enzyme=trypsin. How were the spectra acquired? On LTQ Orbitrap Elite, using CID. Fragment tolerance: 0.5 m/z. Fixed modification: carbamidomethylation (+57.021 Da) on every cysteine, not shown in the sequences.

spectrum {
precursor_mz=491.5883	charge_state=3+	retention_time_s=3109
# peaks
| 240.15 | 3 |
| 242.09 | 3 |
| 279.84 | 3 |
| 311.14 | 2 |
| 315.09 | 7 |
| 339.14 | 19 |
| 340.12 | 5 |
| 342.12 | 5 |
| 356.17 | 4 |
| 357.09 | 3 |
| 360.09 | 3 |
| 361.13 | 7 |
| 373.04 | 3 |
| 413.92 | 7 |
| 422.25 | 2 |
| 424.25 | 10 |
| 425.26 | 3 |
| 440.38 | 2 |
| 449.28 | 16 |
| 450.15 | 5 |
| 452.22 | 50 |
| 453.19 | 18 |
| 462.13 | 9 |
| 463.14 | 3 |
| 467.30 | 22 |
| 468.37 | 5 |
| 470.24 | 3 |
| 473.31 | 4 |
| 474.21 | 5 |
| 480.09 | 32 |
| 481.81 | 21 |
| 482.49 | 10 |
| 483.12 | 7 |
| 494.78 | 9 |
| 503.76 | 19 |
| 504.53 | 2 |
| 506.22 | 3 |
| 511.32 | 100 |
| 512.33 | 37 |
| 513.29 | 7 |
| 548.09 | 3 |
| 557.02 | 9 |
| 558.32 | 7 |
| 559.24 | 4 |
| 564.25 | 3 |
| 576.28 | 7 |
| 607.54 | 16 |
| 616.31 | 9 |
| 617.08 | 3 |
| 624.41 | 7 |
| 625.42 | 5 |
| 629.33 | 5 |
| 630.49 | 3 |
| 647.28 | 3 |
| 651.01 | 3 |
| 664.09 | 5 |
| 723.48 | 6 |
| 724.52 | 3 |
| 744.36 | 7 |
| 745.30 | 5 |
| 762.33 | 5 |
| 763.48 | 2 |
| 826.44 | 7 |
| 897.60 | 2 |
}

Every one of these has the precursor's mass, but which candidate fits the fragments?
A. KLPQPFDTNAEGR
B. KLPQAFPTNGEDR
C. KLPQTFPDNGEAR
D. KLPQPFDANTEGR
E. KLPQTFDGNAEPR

D, which is KLPQPFDANTEGR. Looking at matched b and y ions, we get 13 for A, 6 for B, 6 for C, 18 for D and 6 for E.

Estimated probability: 99%
Explained peaks: b2+ (242.09); b3+ (339.14); b6++ (356.17); y3+ (361.13); b4-H2O+ or b8++ (449.28); y4+ (462.13); y4+ isotope (463.14); b4+ (467.30); b4+ isotope (468.37); y9-H2O++ (494.78); y9++ (503.76); b9++ (506.22); b10++ (557.02); b5+ (564.25); y5+ (576.28); y11++ (616.31); y6+ (647.28); y7+ (762.33); y7+ isotope (763.48); b7+ (826.44); b8+ (897.60)